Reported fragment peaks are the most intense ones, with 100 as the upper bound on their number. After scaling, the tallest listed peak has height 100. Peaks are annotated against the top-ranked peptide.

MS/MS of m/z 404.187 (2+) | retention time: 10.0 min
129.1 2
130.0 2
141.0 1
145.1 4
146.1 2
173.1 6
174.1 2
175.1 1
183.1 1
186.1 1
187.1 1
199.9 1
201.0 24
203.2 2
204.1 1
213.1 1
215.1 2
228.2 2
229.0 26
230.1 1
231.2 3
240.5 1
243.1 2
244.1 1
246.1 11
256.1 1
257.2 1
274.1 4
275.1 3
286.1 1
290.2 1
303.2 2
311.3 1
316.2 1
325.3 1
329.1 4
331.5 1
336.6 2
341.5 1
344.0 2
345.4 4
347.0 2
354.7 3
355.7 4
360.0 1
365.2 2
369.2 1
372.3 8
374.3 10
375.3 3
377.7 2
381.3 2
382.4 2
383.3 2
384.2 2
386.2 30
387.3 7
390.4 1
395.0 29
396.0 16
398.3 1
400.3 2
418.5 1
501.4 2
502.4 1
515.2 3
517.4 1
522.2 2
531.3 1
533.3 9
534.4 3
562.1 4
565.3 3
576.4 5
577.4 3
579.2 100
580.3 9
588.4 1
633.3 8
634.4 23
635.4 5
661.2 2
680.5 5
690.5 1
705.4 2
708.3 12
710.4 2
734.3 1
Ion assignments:
y2 +AR	246.1
y4 +M[+15.9949]E	522.2
y5 +G	579.2
y6 +E	708.3
y6^2	354.7
b2 +VE	229.0
b6	633.3
y2-H2O	228.2
a2	201.0
parent-H2O^2	395.0
y5+i	580.3
Top candidate: VEGM[+15.9949]EAR 99%
Mods: oxidation on M4
Share of listed intensity explained: 48%
Cleavages seen: 5 of 6
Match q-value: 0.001
From protein: Elongation factor G (fusA, P80868)
Taxon: Bacillus subtilis
Residues the ladder does not order: M4-E5

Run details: In terms of species, the sample is from Bacillus subtilis subsp. subtilis str. 168. Sample details: strain: 168 trp+; material: cells; extract: trypsin digest; method: LTQ Orbitrap Elite, CID. The protease used was trypsin. The peptide ions were fragmented by CID. The fragment scans are low resolution (about ±0.5 m/z).